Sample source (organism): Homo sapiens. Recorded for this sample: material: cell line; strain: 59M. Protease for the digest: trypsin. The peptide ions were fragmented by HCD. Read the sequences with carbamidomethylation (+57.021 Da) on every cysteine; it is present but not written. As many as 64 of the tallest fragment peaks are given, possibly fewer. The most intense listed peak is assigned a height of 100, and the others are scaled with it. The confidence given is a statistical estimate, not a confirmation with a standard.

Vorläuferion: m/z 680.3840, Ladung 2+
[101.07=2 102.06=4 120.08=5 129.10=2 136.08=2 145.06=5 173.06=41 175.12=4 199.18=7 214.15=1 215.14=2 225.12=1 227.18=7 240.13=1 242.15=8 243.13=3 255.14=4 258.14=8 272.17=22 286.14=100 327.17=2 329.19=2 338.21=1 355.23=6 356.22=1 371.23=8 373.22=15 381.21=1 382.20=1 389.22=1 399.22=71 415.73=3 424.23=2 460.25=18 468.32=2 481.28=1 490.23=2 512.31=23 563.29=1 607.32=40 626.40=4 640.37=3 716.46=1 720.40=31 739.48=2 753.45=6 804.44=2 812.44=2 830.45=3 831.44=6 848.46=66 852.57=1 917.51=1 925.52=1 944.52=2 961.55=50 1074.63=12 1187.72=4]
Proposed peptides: {"[Carbamyl]-ELLIQIFSTPR": "secure"}
Molecular formula: C62H102N16O18
Precursor mass error: -1.7 ppm
Explained intensity: 94%
Protein match: Ribosome biogenesis protein BRX1 homolog (BRIX1, Q8TDN6)
Location: 183-193
Species: Homo sapiens
Order not fixed by the main ion series: none
Peaks accounted for: immonium Q = 101.07; immonium E = 102.06; immonium F = 120.08; a1 = 145.06; b1 = 173.06; y1 = 175.12; int(LL-CO) = 199.18; int(IQ-CO) = 214.15; int(LL) = 227.18; int(IQ) = 242.15; y2-NH3 = 255.14; a2 = 258.14; y2 = 272.17; b2 = 286.14; int(LIQ) = 355.23; a3 = 371.23; y3 = 373.22; b3-H2O = 381.21; b3 = 399.22; y7-H2O(2+) = 415.73; y4 = 460.25; int(LLIQ) = 468.32; y8(2+) = 481.28; b4 = 512.31; y5 = 607.32; b5 = 640.37; y6 = 720.40; b6 = 753.45; y7-H2O = 830.45; y7-NH3 = 831.44; y7 = 848.46; y8-NH3 = 944.52; y8 = 961.55; y9 = 1074.63; y10 = 1187.72